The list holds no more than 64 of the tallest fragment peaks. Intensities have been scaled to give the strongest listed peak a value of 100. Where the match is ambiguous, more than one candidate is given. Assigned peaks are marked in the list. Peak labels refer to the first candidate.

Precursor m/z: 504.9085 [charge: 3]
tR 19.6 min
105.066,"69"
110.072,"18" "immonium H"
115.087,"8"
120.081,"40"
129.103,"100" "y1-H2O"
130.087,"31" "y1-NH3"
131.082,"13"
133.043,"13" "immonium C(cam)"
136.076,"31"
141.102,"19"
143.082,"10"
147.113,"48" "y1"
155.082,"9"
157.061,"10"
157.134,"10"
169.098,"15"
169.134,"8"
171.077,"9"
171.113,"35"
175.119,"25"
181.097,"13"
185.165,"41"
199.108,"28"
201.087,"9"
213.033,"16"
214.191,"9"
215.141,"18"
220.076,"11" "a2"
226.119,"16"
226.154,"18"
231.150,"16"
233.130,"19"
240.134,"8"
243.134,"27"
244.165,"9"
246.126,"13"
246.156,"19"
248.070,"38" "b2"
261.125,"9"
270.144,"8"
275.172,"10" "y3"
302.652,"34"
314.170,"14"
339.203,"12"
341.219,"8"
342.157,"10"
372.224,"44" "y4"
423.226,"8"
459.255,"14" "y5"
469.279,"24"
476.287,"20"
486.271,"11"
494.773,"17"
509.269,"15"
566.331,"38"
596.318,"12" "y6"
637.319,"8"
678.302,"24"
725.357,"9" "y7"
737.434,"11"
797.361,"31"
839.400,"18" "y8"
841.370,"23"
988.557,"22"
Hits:
1. SC(cam)LEAINEHSPGAK (prob. 0.99)
Modifications: carbamidomethylation on C2; Chemical formula: C62H101N19O23S; Calculated monoisotopic mass: 1511.7038 Da; Precursor mass error: -0.1 ppm; Matched intensity: 28%; Bonds covered: 8 of 13; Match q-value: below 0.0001; Source protein: Ras GTP binding protein A (EmuJ_000119400, A0A087VZ48); Protein positions: 39-52; Taxon: Echinococcus multilocularis; Neutral mass: 1511.704 Da; Stretches of unproven order: S1-C2, L3-I6, G12-A13

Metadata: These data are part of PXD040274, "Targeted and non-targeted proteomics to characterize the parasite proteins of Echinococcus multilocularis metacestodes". Material from Echinococcus multilocularis was analysed. Conditions of this sample: material: metacestode vesicle tissue; method: nanoLC C18, Q Exactive, data-dependent label-free. Peptides were produced with trypsin as the protease. Fragmentation was done with HCD.